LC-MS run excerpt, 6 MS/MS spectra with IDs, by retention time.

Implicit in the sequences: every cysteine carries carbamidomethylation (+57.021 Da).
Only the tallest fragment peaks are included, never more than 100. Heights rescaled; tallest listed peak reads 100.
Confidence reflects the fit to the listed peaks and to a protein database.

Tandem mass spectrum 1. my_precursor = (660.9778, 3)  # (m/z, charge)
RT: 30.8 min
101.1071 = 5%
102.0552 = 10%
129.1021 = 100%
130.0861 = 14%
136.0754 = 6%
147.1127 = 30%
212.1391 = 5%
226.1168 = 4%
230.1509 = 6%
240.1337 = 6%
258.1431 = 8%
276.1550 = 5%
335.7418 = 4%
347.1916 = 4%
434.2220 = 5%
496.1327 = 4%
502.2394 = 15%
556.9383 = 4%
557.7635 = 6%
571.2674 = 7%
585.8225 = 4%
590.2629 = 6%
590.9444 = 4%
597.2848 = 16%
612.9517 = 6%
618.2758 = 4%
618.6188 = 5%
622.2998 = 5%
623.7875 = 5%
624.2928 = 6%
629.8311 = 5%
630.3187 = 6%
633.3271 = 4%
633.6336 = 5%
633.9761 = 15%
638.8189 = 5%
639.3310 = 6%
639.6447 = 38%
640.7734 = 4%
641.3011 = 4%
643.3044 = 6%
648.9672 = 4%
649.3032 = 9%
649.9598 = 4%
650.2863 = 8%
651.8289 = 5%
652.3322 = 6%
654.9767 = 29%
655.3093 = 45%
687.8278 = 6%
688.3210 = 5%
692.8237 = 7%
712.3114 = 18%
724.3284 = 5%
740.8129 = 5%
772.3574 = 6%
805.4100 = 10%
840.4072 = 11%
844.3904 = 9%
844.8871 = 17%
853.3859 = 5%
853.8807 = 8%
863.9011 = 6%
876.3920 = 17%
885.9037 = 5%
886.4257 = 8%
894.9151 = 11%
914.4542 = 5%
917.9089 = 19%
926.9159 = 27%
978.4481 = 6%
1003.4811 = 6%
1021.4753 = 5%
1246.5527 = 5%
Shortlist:
  KTTM(ox)EKGGEYKDYSAEK | 0.99
What each peak is: 129.1021: y1-H2O+; 655.3093: prec-NH3+++; 639.6447: prec-CH4SO+++; 147.1127: y1+; 654.9767: prec-H2O+++; 926.9159: y16++; 917.9089: b16++; 712.3114: y6+; 844.8871: b15-NH3++; 876.3920: y15++; 597.2848: y5+; 502.2394: y8++; 130.0861: y1-NH3+; 840.4072: y7+; 894.9151: y16-CH4SO++; 102.0552: imm. E; 844.3904: b15-H2O++; 853.8807: b15++ M+1; 258.1431: y2-H2O+; 571.2674: b10++; 692.8237: b12++; 978.4481: b9+; 136.0754: imm. Y; 557.7635: y9-H2O++; 230.1509: b2+; 687.8278: y12++; 1003.4811: y8+; 624.2928: y11++ M+1; 623.7875: y11++; 853.3859: b15++; 1246.5527: y11+; 914.4542: b9-CH4SO+; 101.1071: a1+; 212.1391: b2-H2O+; 276.1550: y2+; 434.2220: y4+; 618.2758: y16+++; 347.1916: y3+

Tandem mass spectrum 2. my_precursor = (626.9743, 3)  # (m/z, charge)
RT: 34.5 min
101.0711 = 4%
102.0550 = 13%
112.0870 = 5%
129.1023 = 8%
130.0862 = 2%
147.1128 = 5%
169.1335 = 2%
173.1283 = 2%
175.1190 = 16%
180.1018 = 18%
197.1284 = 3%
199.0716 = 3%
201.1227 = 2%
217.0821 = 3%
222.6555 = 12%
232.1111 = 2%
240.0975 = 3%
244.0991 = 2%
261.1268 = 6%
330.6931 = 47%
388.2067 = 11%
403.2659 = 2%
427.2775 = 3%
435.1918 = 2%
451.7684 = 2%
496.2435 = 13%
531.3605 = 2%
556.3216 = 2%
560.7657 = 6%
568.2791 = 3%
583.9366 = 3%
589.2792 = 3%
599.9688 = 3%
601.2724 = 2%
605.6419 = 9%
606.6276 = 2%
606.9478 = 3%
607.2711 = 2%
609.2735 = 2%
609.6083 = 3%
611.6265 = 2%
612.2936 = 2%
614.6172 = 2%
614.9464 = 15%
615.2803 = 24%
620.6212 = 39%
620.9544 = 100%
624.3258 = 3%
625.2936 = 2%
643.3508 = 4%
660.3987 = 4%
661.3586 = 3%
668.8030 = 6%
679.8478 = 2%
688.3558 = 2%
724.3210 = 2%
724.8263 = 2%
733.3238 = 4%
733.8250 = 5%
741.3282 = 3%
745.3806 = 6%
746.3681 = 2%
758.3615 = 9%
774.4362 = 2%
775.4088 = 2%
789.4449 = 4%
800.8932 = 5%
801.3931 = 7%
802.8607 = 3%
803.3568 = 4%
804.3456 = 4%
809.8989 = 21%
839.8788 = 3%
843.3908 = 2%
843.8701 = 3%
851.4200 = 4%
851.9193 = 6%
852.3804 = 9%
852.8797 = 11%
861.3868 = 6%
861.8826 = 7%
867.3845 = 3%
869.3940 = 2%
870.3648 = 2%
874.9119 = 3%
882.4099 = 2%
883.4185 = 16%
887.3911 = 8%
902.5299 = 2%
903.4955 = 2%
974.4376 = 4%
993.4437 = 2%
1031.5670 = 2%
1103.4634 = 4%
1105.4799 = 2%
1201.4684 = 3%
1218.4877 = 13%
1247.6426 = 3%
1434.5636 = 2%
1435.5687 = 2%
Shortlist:
  IM(ox)ENQSEELEEKQKK | 0.99
What each peak is: 809.8989: y13++; 883.4185: y14++; 102.0550: imm. E; 605.6419: prec-CH4SO+++; 129.1023: y1-H2O+; 801.3931: y13-NH3++; 745.3806: y12++; 851.9193: y14-CH4SO++ M+1; 261.1268: b2+; 800.8932: y13-H2O++; 147.1128: y1+; 789.4449: y6+; 101.0711: imm. Q; 851.4200: y14-CH4SO++; 803.3568: b13++ M+1; 660.3987: y5+; 802.8607: b13++; 1247.6426: y10+; 589.2792: y14+++; 624.3258: y10++; 197.1284: b2-CH4SO+; 1031.5670: y8+; 902.5299: y7+; 531.3605: y4+; 130.0862: y1-NH3+; 403.2659: y3+; 688.3558: y11++; 451.7684: y7++; 679.8478: y11-NH3++

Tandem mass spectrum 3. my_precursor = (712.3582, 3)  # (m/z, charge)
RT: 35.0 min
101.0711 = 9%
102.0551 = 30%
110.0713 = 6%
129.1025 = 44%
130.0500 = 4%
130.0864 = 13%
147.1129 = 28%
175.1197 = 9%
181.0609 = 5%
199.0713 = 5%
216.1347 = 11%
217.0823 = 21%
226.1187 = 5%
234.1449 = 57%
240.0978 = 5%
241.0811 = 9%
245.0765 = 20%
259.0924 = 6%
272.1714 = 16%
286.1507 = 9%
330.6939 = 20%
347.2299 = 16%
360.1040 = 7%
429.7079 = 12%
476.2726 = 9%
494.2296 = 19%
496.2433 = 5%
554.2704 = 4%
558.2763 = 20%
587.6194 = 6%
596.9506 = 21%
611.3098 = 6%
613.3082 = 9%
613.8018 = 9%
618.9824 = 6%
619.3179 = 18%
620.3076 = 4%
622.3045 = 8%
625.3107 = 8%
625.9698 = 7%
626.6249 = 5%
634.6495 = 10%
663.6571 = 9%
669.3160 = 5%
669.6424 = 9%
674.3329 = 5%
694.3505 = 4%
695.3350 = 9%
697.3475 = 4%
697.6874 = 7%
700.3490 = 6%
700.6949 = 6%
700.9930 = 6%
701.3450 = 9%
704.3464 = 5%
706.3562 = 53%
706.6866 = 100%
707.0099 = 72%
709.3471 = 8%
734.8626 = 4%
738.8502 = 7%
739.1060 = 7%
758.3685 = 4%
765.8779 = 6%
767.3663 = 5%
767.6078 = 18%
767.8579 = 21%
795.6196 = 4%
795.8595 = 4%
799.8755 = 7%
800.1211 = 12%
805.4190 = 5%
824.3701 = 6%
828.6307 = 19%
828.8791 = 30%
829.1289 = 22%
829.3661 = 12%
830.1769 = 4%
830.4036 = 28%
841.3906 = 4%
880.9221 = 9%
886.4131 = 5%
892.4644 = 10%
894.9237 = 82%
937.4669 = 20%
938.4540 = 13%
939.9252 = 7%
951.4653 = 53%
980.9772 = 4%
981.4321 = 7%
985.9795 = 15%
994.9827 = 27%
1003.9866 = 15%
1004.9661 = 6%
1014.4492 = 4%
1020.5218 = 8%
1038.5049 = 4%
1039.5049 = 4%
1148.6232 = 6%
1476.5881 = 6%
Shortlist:
  RREETGEEKQSSLEEISK | 0.99
What each peak is: 706.6866: prec-NH3+++; 894.9237: b15++; 234.1449: y2+; 951.4653: b16++; 706.3562: prec-H2O+++; 129.1025: y1-H2O+; 102.0551: imm. E; 147.1129: y1+; 830.4036: b14++; 994.9827: b17++; 558.2763: b9++; 494.2296: b8++; 347.2299: y3+; 985.9795: b17-H2O++; 130.0864: y1-NH3+; 429.7079: b7++; 216.1347: y2-H2O+; 892.4644: y8+; 286.1507: b4++; 476.2726: y4+; 101.0711: imm. Q; 241.0811: internal EE-H2O; 1020.5218: y9+; 622.3045: b10++; 765.8779: b13++; 259.0924: internal EE; 1148.6232: y10+; 886.4131: b15-NH3++; 554.2704: b4-NH3+; 980.9772: y17-H2O++

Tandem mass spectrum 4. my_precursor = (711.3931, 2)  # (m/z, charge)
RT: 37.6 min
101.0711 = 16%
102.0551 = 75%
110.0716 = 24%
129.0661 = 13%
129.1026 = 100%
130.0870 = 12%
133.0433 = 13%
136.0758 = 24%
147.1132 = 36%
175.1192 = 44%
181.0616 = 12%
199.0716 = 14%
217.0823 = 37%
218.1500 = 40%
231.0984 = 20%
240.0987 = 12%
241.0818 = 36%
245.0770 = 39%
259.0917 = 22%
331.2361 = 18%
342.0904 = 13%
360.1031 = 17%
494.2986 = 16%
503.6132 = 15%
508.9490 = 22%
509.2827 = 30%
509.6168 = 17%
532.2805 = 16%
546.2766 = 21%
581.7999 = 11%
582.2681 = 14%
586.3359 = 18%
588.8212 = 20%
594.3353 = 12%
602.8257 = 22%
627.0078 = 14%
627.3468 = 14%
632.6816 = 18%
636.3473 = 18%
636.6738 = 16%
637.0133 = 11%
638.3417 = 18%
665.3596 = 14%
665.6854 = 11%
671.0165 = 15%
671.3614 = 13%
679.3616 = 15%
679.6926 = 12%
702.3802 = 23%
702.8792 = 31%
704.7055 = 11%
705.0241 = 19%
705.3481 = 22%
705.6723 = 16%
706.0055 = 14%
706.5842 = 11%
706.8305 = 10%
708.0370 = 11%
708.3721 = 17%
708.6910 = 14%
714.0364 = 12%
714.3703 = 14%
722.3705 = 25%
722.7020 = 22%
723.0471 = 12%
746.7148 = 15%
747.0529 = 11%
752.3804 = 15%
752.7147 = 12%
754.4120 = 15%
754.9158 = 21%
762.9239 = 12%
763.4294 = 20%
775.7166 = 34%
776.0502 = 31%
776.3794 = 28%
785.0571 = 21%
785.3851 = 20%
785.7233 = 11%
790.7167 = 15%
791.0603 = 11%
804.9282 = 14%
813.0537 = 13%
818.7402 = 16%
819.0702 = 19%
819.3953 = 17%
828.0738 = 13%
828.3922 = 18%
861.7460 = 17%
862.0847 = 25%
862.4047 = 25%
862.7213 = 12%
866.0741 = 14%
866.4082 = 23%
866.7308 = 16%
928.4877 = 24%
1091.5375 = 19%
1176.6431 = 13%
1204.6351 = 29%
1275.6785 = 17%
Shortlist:
  RVSKDNVEYLAK | 0.90
What each peak is: 129.1026: y1-H2O+; 102.0551: imm. E; 218.1500: y2+; 147.1132: y1+; 702.8792: prec-NH3++; 1204.6351: b10+; 136.0758: imm. Y; 928.4877: b8+; 702.3802: prec-H2O++; 602.8257: b10++; 546.2766: b9++; 1091.5375: b9+; 331.2361: y3+; 586.3359: b5+; 638.3417: b11++; 1275.6785: b11+; 494.2986: y4+; 1176.6431: a10+; 130.0870: y1-NH3+

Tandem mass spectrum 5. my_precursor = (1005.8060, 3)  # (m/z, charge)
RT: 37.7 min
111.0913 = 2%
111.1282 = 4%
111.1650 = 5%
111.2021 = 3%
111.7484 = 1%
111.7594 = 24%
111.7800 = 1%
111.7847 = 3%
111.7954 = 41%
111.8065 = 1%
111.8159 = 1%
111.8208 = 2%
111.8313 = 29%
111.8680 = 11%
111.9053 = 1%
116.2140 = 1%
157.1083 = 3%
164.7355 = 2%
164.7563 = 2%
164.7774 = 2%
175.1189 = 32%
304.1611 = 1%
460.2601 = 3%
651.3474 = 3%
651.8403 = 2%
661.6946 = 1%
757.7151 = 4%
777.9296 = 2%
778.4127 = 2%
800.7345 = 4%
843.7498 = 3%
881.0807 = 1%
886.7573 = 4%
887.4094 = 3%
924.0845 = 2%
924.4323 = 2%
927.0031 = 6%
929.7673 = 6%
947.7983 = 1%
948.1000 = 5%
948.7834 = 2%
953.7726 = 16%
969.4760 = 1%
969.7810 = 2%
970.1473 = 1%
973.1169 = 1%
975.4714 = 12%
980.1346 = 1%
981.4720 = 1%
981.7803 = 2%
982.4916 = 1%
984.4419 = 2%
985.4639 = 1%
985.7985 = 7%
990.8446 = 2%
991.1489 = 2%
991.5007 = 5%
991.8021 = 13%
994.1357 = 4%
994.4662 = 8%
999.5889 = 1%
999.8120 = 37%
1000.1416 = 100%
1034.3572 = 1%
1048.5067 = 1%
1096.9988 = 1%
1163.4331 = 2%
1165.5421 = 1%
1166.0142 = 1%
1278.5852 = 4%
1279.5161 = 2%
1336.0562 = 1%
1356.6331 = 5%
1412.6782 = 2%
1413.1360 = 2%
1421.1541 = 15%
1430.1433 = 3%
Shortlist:
  VEEEEECEEGQIPRPRPQHPERER | 0.90
What each peak is: 1000.1416: prec-NH3+++; 999.8120: prec-H2O+++; 175.1189: y1+; 1421.1541: b23++; 929.7673: y22+++; 927.0031: y15++; 1356.6331: b22++; 1278.5852: b21++; 886.7573: y21+++; 157.1083: y1-H2O+; 651.3474: y10++; 460.2601: y3+; 984.4419: b16++; 777.9296: y12++; 1165.5421: b19++; 304.1611: y2+; 1034.3572: b8+; 1096.9988: b18++

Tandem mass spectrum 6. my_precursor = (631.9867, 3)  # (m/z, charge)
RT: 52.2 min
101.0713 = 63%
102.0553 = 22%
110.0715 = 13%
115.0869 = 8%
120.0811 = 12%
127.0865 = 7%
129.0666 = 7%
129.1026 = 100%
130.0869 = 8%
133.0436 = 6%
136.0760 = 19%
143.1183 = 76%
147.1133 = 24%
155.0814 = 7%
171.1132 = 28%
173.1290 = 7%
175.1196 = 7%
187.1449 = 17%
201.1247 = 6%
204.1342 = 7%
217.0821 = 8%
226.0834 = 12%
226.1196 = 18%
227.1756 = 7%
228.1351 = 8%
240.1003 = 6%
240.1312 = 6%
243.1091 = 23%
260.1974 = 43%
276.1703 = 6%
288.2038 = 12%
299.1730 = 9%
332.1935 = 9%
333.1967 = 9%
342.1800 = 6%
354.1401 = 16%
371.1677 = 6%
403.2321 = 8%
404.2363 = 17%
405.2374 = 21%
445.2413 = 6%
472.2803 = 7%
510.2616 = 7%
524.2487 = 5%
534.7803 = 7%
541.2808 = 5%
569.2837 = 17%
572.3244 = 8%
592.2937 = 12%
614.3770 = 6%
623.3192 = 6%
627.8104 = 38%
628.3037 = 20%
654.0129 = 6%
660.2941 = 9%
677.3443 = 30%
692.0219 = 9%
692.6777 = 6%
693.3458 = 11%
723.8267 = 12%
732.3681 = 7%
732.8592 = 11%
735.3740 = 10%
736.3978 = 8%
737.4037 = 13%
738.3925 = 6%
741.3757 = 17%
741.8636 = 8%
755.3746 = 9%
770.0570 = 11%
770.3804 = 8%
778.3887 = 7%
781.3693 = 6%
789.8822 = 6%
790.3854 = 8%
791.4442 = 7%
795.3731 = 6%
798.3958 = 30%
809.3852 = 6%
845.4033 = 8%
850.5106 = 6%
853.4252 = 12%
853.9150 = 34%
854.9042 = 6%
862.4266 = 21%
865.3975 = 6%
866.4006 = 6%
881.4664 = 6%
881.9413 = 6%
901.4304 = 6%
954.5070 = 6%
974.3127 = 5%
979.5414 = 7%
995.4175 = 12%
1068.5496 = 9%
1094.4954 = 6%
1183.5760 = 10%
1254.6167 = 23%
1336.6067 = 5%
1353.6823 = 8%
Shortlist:
  AVQNQVADNYYRPDLK | 0.99
What each peak is: 129.1026: y1-H2O+; 143.1183: a2+; 101.0713: imm. Q; 260.1974: y2+; 627.8104: y10++; 853.9150: y14-NH3++; 798.3958: y13++; 677.3443: y11++; 171.1132: b2+; 147.1133: y1+; 1254.6167: y10+; 243.1091: internal QN; 862.4266: y14++; 136.0760: imm. Y; 741.3757: y12++; 592.2937: y9++; 853.4252: y14-H2O++; 732.8592: y12-NH3++; 1183.5760: y9+; 299.1730: b3+; 1068.5496: y8+; 790.3854: y13-NH3++ M+1; 228.1351: internal VQ; 1353.6823: y11+; 130.0869: y1-NH3+; 791.4442: y6+; 534.7803: y8++; 472.2803: y4+; 732.3681: y12-H2O++; 342.1800: internal VQN; 809.3852: b8-NH3+; 789.8822: y13-NH3++; 371.1677: internal QNQ; 623.3192: b6-NH3+; 954.5070: y7+; 524.2487: b5-NH3+; 541.2808: b5+

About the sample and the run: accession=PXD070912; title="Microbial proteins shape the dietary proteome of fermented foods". Metaproteomic survey of 17 fermented foods, each analysed in triplicate, to measure how much microbial protein contributes to the food proteome. This subset holds three tempeh runs. Bead-beating lysis in 5% SDS, S-Trap digestion with trypsin, 1 µg peptides on 75 cm PepMap C18 nanoLC, 140 min gradient, Orbitrap Exploris 480 DDA top-15. The sample: material: tempeh; extract: SDS lysate, S-Trap tryptic peptides. The sample was digested using trypsin. Recorded with HCD fragmentation (instrument: Orbitrap Exploris 480).